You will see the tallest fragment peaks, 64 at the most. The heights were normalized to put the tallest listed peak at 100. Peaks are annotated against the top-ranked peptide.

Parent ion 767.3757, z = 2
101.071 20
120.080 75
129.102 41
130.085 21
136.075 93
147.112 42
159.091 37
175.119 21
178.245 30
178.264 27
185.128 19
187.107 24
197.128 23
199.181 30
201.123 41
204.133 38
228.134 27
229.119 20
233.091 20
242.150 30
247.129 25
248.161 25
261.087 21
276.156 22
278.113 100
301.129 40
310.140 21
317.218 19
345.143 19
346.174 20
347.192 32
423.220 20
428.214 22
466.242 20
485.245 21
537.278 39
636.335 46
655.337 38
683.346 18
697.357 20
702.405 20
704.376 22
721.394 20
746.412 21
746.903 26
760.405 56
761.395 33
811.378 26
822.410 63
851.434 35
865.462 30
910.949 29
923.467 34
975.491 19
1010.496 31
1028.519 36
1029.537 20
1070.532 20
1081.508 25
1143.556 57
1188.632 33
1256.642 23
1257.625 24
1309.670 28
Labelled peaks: y1 147.112 | y2 276.156 | y3 347.192 | y6 702.405 | y7 865.462 | y8 1028.519 | y9 1143.556 | y10 1256.642 | b2 278.113 | y1-H2O 129.102 | y1-NH3 130.085 | b2-NH3 261.087 | imm Y 136.075
Proposed sequence: YNLDYYLEIAEK (confidence 99%)
Modifications: none
Formula: C72H104N14O23
Share of listed intensity explained: 27%
Backbone bonds with an ion: 8 of 11
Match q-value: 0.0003

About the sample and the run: Digestion of the proteins employed trypsin. Acquired with HCD fragmentation.